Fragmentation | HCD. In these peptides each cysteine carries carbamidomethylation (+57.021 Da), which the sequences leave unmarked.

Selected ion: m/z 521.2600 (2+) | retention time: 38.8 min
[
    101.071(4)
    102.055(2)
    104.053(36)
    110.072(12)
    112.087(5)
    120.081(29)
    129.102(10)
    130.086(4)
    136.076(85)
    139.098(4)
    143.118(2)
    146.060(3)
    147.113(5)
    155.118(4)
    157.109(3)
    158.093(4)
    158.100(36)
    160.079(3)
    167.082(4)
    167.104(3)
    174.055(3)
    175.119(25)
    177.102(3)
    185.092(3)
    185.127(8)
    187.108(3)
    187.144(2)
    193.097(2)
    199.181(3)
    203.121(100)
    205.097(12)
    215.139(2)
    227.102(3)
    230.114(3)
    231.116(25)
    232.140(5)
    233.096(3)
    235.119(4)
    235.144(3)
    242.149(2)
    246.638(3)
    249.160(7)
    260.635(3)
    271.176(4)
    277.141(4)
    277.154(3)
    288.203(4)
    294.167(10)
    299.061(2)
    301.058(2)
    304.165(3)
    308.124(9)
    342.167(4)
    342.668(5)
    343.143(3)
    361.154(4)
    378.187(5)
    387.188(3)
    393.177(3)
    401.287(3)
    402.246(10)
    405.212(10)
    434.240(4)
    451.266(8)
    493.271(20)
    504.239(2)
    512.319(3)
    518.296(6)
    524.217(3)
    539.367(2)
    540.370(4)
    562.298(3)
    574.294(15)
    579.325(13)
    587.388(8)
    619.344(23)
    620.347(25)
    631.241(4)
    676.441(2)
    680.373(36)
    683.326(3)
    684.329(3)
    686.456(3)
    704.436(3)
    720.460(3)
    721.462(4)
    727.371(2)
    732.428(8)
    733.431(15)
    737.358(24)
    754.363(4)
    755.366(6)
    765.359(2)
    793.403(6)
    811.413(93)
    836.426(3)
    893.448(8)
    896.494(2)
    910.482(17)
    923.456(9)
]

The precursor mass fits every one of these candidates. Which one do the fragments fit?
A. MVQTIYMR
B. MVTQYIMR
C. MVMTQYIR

Answer: C
Counting the matched b and y ions gives 4 for A, 4 for B and 8 for C.

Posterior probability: 90%
Assignments:
ion	m/z
a2	203.121
y6	811.413
imm Y	136.076
imm M	104.053
y5	680.373
y1	175.119
b2	231.116
y7	910.482
y4	579.325
int QYI	405.212
y7-NH3	893.448
y3	451.266
int YI-CO	249.160
y6-H2O	793.403
imm R-NH3	112.087
y2	288.203
y1-NH3	158.093
y3-NH3	434.240
int MTQ	361.154
imm Q	101.071
y2-NH3	271.176
int YI	277.154
int MT	233.096
y1-H2O	157.109
int TQ	230.114
int MTQY	524.217
int TQY	393.177
int MTQ-H2O	343.143
y4-NH3	562.298